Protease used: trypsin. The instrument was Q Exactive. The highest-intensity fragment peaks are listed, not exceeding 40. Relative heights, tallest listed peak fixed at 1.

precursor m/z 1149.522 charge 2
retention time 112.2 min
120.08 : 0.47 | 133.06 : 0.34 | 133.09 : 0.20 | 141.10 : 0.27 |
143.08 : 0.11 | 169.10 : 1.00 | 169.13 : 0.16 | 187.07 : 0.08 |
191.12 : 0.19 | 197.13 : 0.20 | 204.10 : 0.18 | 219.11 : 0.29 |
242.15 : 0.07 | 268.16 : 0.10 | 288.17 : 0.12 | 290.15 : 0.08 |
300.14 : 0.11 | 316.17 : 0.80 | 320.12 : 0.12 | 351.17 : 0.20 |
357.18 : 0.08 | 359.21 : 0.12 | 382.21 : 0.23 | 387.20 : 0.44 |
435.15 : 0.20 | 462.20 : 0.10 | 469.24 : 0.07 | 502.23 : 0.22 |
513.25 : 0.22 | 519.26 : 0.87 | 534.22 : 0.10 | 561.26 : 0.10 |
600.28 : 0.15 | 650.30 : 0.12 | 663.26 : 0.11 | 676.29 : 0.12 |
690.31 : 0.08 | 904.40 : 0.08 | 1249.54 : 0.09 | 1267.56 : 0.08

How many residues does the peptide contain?
22 residues long.

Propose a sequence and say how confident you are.
1. AAVDGFDLDFESPVANMPAFAN | high, 99%

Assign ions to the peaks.
133.06: y1; 204.10: y2; 351.17: y3; 519.26: y5; 650.30: y6; 143.08: b2; 242.15: b3; 357.18: b4; 561.26: b6; 676.29: b7; 904.40: b9; 187.07: y2-NH3; 502.23: y5-NH3; 1249.54: b12-H2O; 268.16: int(PVA); 290.15: int(AFA); 300.14: int(MPA); 316.17: int(PAF); 320.12: int(DGF); 382.21: int(PVAN); 387.20: int(PAFA); 435.15: int(DGFD); 513.25: int(PVANM); 120.08: immonium F

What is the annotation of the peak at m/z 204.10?
At m/z 204.10 the ion is y2, which denotes the last 2 residues (AN), charge 1+.

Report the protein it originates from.
chitinase (AFUA_7G05140, Q4WGI4, Aspergillus fumigatus), residues 164 to 185.

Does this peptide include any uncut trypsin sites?
No missed cleavages.

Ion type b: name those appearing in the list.
b2, b3, b4, b6, b7 and b9.